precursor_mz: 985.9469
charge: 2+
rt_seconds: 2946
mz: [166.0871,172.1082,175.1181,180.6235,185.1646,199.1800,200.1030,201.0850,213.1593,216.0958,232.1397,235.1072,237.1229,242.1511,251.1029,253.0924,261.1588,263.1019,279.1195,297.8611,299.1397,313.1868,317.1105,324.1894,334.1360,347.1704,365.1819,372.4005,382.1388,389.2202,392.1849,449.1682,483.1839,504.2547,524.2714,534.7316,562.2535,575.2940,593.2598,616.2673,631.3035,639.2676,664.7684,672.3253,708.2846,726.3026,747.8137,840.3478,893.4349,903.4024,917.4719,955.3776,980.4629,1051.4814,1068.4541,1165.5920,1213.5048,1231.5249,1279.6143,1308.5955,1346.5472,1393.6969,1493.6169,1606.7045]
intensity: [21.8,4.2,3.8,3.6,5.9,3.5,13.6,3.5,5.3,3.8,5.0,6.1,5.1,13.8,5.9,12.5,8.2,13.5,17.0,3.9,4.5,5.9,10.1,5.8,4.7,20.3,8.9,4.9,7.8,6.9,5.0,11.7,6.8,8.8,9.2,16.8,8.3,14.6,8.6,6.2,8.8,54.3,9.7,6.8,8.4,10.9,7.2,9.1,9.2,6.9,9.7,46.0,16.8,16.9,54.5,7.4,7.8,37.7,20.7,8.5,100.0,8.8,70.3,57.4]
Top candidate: HDETGVSNDLYDFLQAF
Conf.: confident
Lower-ranked matches: none
PTMs: none; Theoretical neutral mass: 1969.8694 Da; Peptide ends: one end was not made by the enzyme
Fragment annotation: {"y1": 166.09, "int QA-CO": 172.11, "int QA": 200.10, "int DF-CO": 235.11, "y2": 237.12, "int LQ": 242.15, "b2": 253.09, "int FL": 261.16, "int DF": 263.10, "int LQA": 313.19, "int SND": 317.11, "y3-H2O": 347.17, "y3": 365.18, "b3": 382.14, "int FLQ": 389.22, "b4": 483.18, "b10++": 534.73, "b11++": 616.27, "b6": 639.27, "b12-H2O++": 664.77, "b7-H2O": 708.28, "b7": 726.30, "b8": 840.35, "b16++": 903.40, "b9": 955.38, "b10": 1068.45, "b11-H2O": 1213.50, "b11": 1231.52, "b12": 1346.55, "b13": 1493.62, "b14": 1606.70}

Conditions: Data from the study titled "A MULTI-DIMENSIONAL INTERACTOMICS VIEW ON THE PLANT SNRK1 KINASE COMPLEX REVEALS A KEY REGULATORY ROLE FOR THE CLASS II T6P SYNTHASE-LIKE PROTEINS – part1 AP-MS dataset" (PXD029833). Origin (species): Arabidopsis thaliana. Proteolytic enzyme: trypsin.